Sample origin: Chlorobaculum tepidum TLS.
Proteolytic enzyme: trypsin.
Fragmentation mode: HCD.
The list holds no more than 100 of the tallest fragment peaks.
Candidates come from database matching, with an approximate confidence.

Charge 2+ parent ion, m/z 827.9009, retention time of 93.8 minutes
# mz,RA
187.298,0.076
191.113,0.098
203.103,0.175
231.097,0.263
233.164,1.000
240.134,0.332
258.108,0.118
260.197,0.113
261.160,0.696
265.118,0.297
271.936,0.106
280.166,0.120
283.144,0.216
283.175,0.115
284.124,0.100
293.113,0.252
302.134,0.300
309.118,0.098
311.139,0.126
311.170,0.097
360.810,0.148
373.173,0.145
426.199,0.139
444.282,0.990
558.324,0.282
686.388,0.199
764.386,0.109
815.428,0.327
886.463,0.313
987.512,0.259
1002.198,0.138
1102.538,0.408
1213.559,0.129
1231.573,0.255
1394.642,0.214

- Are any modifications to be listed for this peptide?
  No modifications to list.

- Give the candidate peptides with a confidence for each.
  LFYEDTAEQNPSLK
Match confidence: very strong, 99%
Not ruled out: none in contention

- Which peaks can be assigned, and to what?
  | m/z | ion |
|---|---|
| 233.16 | a2+ |
| 258.11 | internal EQ |
| 260.20 | y2+ |
| 261.16 | b2+ |
| 265.12 | internal YE-CO |
| 283.14 | internal FY-CO |
| 284.12 | internal TAE-H2O |
| 293.11 | internal YE |
| 302.13 | internal TAE |
| 311.14 | internal FY |
| 444.28 | y4+ |
| 558.32 | y5+ |
| 686.39 | y6+ |
| 815.43 | y7+ |
| 886.46 | y8+ |
| 987.51 | y9+ |
| 1102.54 | y10+ |
| 1213.56 | y11-H2O+ |
| 1231.57 | y11+ |
| 1394.64 | y12+ |

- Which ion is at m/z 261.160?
  m/z 261.160 is identified as b2+, representing the first 2 residues (LF), charge 1+.

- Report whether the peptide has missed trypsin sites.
  No site was missed.

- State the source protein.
  Proline iminopeptidase, putative (CT0177, Q8KFZ3), residues 11 to 24.